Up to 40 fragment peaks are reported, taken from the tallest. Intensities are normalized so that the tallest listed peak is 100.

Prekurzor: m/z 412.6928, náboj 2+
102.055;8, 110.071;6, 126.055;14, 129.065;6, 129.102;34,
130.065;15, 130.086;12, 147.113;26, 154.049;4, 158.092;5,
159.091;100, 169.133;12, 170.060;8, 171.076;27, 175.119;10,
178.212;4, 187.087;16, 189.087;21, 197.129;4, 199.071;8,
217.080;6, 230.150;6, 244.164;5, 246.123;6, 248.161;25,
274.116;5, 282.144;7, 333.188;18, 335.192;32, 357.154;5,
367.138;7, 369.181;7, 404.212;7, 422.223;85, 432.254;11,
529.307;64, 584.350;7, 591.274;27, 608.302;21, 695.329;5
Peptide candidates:
#1 ESWSSTK (99%)
PTMs: none
Elemental formula: C35H53N9O14
Theoretical neutral mass: 823.3712 Da
Explained intensity: 62%
Cleavages seen: 6 of 6
Residues the ladder does not order: none
Peak assignments: 102.055 (a1), 129.102 (y1-H2O), 130.086 (y1-NH3), 147.113 (y1), 159.091 (imm W), 189.087 (a2), 199.071 (b2-H2O), 217.080 (b2), 230.150 (y2-H2O), 246.123 (internal SW-CO), 248.161 (y2), 274.116 (internal SW), 335.192 (y3), 404.212 (y4-H2O), 422.223 (y4), 591.274 (y5-NH3), 608.302 (y5), 695.329 (y6)

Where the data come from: The proteins underwent trypsin digestion. MS used: Orbitrap Fusion Lumos.